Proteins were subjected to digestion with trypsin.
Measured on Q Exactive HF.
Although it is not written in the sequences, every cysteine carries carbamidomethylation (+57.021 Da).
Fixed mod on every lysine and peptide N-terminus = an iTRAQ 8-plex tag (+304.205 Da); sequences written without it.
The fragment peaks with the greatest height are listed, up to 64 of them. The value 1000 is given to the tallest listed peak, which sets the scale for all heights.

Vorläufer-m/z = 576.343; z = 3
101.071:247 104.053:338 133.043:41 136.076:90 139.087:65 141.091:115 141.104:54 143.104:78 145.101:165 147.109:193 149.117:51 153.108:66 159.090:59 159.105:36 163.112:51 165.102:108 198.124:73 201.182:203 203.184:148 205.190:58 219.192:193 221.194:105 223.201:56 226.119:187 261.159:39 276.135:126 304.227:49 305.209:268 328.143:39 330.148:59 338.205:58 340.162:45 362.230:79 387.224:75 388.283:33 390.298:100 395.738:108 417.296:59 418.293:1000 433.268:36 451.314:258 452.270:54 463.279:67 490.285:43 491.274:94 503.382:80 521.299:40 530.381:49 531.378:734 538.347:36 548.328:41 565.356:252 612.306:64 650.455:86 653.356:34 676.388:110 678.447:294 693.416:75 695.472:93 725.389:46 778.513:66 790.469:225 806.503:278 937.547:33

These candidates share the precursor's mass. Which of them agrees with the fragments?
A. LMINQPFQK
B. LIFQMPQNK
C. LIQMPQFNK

B; LIFQMPQNK. b and y ions that find a matching peak: 2 for A, 10 for B and 6 for C.

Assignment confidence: 99%
Marked peaks: 451.31 [y1 +K]; 565.36 [y2 +N]; 693.42 [y3 +Q]; 790.47 [y4 +P]; 395.74 [y4++]; 418.29 [b1 +L]; 531.38 [b2 +I]; 678.45 [b3 +F]; 806.50 [b4 +Q]; 937.55 [b5 +M]; 548.33 [y2-NH3]; 676.39 [y3-NH3]; 387.22 [y4-NH3++]; 390.30 [a1]; 503.38 [a2]; 650.46 [a3]; 778.51 [a4]; 198.12 [internal-PQ-CO]; 226.12 [internal-PQ]; 261.16 [internal-IF]; 276.14 [internal-FQ]; 340.16 [internal-PQN]; 101.07 [imm Q]; 104.05 [imm M]; 305.21 [whole tag]